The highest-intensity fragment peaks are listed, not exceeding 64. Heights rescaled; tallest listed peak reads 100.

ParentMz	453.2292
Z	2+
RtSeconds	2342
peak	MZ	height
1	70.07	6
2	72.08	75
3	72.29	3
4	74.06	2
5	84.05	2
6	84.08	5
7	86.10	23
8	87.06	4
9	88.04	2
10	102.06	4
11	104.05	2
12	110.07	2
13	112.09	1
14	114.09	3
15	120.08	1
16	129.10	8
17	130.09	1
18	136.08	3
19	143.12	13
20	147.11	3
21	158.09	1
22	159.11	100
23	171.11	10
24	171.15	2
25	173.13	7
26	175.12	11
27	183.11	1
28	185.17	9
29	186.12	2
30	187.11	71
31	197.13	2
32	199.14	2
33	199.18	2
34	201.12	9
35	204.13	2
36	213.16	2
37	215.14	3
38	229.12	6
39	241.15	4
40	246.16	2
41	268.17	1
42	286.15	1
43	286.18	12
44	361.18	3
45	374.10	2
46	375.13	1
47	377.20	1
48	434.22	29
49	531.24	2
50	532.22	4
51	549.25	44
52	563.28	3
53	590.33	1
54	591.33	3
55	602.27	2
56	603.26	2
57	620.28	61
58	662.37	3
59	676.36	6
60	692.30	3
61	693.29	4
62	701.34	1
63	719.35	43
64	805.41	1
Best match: SVVAN[+0.9840]GMAR
Confidence: 99%
Mods: deamidation on N5 | Calculated monoisotopic mass: 904.4437 Da | Share of listed intensity explained: 76% | Backbone bonds with an ion: 7 of 8 | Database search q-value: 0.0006 | Precursor neutral mass: 904.444 Da | Order not fixed by the main ion series: S1-V2
Explained peaks: 159.11 (a2), 72.08 (immonium V), 187.11 (b2), 620.28 (y6), 549.25 (y5), 719.35 (y7), 434.22 (y4), 143.12 (internal VA-CO), 286.18 (b3), 175.12 (y1), 171.11 (internal VA), 532.22 (y5-NH3), 603.26 (y6-NH3), 171.15 (internal VV-CO), 104.05 (immonium M), 246.16 (y2), 199.14 (internal VV), 112.09 (immonium R-NH3), 158.09 (y1-NH3), 377.20 (y3), 375.13 (internal AN[+0.9840]GM), 268.17 (b3-H2O)

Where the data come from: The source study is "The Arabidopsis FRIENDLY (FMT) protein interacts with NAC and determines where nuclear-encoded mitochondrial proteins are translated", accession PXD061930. This sample is of Arabidopsis thaliana origin. Recorded for this sample: material: seedlings; time: 8 days growth, 6 h biotin labelling; medium: liquid medium; extract: streptavidin-purified biotinylated proteins, on-bead trypsin digest. Proteins were proteolysed with trypsin. Spectra were acquired on Q Exactive Plus.